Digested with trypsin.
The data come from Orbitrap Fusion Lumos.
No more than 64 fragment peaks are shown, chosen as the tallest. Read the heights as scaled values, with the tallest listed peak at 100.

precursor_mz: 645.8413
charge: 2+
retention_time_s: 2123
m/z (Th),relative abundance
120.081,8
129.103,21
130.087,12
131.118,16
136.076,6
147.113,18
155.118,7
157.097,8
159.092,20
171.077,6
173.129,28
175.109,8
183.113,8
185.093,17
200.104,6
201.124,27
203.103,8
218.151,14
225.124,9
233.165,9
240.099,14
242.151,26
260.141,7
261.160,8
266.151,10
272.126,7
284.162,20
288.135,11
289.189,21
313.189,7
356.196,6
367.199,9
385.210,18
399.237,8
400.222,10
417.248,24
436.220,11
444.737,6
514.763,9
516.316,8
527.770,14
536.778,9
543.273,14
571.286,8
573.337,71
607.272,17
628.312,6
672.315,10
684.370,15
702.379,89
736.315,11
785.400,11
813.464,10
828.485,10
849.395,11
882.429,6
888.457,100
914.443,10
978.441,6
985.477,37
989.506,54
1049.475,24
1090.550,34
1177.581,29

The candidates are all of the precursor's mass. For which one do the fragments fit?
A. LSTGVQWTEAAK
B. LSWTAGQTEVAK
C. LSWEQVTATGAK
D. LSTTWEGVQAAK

Candidate D, LSTTWEGVQAAK.

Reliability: almost certain, 99%
Peak assignments: [(888.457, "y8"), (702.379, "y7"), (573.337, "y6"), (989.506, "y9"), (985.477, "b9-NH3"), (1090.550, "y10"), (1177.581, "y11"), (173.129, "a2"), (201.124, "b2"), (417.248, "y4"), (129.103, "y1-H2O"), (289.189, "y3"), (284.162, "b3-H2O"), (159.092, "imm(W)"), (385.210, "b4-H2O"), (147.113, "y1"), (185.093, "int(TT-H2O)"), (684.370, "y7-H2O"), (218.151, "y2"), (130.087, "y1-NH3"), (288.135, "int(TW)"), (436.220, "y8-NH3++"), (400.222, "y4-NH3"), (536.778, "y10-H2O++"), (571.286, "b5-H2O"), (157.097, "int(GV)"), (183.113, "b2-H2O"), (516.316, "y5"), (203.103, "int(TT)"), (175.109, "int(TT-CO)"), (399.237, "y4-H2O"), (260.141, "int(TW-CO)"), (444.737, "y8++"), (200.104, "int(QA)"), (356.196, "int(GVQA)")]